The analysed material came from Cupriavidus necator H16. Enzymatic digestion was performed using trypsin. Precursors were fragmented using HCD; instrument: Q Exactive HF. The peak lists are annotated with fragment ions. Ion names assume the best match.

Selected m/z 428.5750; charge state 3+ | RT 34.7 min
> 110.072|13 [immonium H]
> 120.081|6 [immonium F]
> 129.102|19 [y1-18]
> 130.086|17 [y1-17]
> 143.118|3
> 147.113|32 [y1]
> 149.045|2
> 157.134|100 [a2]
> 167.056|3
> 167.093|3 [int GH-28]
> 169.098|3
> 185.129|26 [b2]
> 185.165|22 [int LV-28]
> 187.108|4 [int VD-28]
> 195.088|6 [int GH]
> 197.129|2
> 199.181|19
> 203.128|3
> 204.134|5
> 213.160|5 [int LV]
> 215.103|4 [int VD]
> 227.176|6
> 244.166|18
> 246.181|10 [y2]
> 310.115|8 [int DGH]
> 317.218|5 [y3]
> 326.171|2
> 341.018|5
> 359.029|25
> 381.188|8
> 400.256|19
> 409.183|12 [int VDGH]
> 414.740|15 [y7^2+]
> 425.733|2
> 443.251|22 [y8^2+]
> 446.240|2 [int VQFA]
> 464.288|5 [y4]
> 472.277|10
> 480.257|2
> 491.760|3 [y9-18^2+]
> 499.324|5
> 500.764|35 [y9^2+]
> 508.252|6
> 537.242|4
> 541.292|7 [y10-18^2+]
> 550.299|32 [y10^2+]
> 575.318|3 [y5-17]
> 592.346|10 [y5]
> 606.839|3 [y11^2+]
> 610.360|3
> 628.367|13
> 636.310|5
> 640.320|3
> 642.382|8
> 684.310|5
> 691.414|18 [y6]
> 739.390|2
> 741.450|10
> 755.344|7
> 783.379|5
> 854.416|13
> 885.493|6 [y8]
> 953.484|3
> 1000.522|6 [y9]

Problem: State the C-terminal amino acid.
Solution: Lysine (K).

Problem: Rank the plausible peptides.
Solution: ALVDGHVQFAVK
Confidence in the match: very strong
Alternative assignments: -

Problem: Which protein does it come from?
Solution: Large ribosomal subunit protein bL27 (rpmA, Q0K6P5), residues 61 to 72.

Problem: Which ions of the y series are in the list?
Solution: y1, y2, y3, y4, y5, y6, y7, y8, y9, y10 and y11.